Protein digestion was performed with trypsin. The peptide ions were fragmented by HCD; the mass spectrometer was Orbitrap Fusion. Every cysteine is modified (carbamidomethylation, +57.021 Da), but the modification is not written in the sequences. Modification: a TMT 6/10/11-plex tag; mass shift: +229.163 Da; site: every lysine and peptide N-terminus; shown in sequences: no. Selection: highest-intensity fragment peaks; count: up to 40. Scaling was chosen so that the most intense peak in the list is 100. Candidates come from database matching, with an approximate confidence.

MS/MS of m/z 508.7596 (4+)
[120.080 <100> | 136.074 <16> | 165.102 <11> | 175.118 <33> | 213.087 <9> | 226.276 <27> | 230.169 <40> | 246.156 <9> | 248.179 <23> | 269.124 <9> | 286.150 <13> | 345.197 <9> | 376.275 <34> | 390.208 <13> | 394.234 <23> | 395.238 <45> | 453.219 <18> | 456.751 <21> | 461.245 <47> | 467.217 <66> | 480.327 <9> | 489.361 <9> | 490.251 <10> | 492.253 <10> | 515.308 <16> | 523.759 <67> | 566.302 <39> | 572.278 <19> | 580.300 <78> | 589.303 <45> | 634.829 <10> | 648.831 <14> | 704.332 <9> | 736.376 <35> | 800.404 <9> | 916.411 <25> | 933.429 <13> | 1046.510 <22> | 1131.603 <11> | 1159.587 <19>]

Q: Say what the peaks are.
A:
| m/z | ion |
|---|---|
| 120.080 | imm(F) |
| 175.118 | y1 |
| 230.169 | intact tag |
| 286.150 | y2-NH3 |
| 390.208 | y3 |
| 461.245 | y4 |
| 467.217 | b5++ |
| 515.308 | b2 |
| 523.759 | b6++ |
| 572.278 | y5-NH3 |
| 580.300 | b7++ |
| 589.303 | y5 |
| 648.831 | b8++ |
| 736.376 | y6 |
| 933.429 | b5 |
| 1046.510 | b6 |
| 1131.603 | a7 |
| 1159.587 | b7 |

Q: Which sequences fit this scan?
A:
  ERCEELLHFQASQR (confident, 99%)

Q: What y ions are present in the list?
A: y1, y3, y4, y5 and y6.

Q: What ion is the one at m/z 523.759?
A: The peak at m/z 523.759 is assigned to b6++, which represents the first 6 residues (ERCEEL), charge 2+.

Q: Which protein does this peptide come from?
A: NF-kappa-B essential modulator (IKBKG, Q9Y6K9), residues 74 to 87.